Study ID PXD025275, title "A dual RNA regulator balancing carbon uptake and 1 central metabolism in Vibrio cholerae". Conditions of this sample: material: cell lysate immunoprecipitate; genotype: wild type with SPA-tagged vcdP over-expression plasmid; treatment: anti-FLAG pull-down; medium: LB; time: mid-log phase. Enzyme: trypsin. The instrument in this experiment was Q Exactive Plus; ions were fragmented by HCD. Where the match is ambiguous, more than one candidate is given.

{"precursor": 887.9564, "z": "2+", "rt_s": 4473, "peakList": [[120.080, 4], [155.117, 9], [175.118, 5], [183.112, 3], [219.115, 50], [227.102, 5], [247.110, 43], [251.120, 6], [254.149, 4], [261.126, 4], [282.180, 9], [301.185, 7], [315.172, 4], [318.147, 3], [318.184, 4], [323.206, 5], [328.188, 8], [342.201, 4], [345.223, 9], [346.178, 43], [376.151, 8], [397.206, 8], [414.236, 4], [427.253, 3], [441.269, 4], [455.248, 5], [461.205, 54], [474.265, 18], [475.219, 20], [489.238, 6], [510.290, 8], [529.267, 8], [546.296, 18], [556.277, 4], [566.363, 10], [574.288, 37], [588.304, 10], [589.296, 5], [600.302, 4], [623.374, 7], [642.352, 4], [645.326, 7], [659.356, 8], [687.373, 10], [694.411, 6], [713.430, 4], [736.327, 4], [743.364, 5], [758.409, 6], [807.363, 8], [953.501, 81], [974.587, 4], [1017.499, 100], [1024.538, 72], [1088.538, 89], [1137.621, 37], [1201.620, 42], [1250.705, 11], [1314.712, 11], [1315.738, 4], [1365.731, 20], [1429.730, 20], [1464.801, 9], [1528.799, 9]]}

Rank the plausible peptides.
M[Oxidation]VVDLIAPIAM[Oxidation]DEGLR (confident, 99%)

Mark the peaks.
y_9 (1017.499), y_10 (1088.538), y_9-64 (953.501), y_10-64 (1024.538), b_4 (461.205), a_2 (219.115), b_3 (346.178), b_2 (247.110), y_11 (1201.620), b_5 (574.288), y_11-64 (1137.621), y_13-64 (1365.731), y_13 (1429.730), y_4 (474.265), a_5 (546.296), y_12 (1314.712), y_12-64 (1250.705), b_6 (687.373), y_3 (345.223), y_14 (1528.799), y_14-64 (1464.801), b_3-64 (282.180), internal VDL (328.188), b_5-64 (510.290), y_7 (807.363), b_4-64 (397.206), b_6-64 (623.374), b_7-64 (694.411), b_7 (758.409), y_1 (175.118), y_7-64 (743.364), y_5 (589.296), b_5-18 (556.277), internal VDLI (441.269), internal DLI (342.201), a_3 (318.184), y_6 (736.327), internal VVDL (427.253), b_2-64 (183.112)